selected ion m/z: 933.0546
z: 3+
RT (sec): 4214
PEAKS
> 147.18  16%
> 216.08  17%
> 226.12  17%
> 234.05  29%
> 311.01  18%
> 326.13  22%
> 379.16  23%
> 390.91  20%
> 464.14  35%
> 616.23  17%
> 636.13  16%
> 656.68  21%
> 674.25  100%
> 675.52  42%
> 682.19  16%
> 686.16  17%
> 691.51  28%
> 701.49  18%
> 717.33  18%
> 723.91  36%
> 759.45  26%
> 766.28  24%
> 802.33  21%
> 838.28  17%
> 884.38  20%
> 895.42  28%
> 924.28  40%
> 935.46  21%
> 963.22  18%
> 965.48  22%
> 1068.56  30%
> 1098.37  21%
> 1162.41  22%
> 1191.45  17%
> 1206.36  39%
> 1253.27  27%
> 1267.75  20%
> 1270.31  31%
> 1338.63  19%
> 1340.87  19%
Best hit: GVSMSDGTTDFQETAGDYNM[Oxidation]PIDDSK, strong
Mods: oxidation on M20 | Elemental formula: C114H173N29O49S2 | Mass error: +1.5 ppm | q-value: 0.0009 | Protein: ABC transporter, substrate-binding protein, family 5 (HMPREF0389_00804, D6GQ29) | Protein positions: 343-368 | Protein's organism: Filifactor alocis | Order taken from the database: G1-D10, F11-A15, G16-Y18, N19-M20, P21-I22
Peak identities:
y1	147.18
a3 or y2-H2O	216.08
b3-H2O	226.12
y2	234.05
y4	464.14
b7-H2O	616.23
y6	674.25
y16^2+	924.28
y8	935.46
y9 or b11	1098.37
y11	1270.31

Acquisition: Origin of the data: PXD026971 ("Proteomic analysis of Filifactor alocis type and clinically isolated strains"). The sample material stems from Filifactor alocis. Protein cleavage by trypsin. MS instrument: Orbitrap Fusion | fragmentation: HCD. Fragment tolerance: 0.5 m/z.